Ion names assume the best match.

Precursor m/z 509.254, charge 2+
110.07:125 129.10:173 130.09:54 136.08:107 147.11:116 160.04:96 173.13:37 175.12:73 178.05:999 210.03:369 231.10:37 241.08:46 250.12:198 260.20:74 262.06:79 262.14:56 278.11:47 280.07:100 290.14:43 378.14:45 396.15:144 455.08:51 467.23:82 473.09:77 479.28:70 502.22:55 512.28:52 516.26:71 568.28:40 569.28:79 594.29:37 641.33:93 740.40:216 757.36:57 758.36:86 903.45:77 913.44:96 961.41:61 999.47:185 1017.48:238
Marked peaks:
- 110.07: Imm-H
- 129.10: y1-H2O
- 130.09: y1-NH3
- 136.08: Imm-Y
- 147.11: y1
- 250.12: a2
- 260.20: y2
- 278.11: b2
- 512.28: y4
- 641.33: y5
- 740.40: y6
- 903.45: y7
Best match: NYVEHDLK
Chance of being right: 99%
Elemental formula: C45H68N12O15
Calculated mass: 1016.4927 Da
Matched intensity: 28%
Backbone bonds with an ion: 6 of 7
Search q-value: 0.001
Termini: one end was not made by the enzyme
Residues the ladder does not order: H5-D6

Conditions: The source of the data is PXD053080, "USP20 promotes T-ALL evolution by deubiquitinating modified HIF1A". Sample from Homo sapiens. Experimental condition: material: cell lysate immunoprecipitate; genotype: USP20-Flag overexpression; treatment: control IgG pull-down. Proteolysis: trypsin. The instrument was Orbitrap Exploris 480. Fragment m/z values are singly charged equivalents where a charge could be assigned, and as recorded otherwise.